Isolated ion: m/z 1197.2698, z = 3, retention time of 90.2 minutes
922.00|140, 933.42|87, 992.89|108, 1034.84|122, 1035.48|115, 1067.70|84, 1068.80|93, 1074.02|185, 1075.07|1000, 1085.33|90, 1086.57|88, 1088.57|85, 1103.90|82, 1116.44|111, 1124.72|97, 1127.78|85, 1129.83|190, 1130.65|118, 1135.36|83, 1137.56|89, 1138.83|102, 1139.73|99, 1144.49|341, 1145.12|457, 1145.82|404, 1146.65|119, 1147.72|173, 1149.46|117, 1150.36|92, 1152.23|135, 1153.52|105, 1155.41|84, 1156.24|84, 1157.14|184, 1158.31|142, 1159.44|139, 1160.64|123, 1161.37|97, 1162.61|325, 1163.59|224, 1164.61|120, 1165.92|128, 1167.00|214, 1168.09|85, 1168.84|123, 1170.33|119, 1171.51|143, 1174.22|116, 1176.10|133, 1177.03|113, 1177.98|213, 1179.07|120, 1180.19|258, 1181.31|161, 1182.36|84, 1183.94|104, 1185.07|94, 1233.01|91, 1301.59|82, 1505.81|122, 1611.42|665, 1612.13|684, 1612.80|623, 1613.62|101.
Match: GTPIPDSSSTLASGEFTGVKELDDISQEIAQLQR, tentative, 55%; or VGIQTDEKGHILVDEFQNTNVKGVYAVGDVC(+57.02)GK, speculative, 10%; or other, speculative, 35%
Observed mass: 3588.788 Da
Fragment assignments (top candidate): 1611.42 = y30²⁺; 1145.82 = b23²⁺

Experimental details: The digesting enzyme was trypsin. Fragmentation | CID. Expect fragment mass errors of up to 0.5 m/z.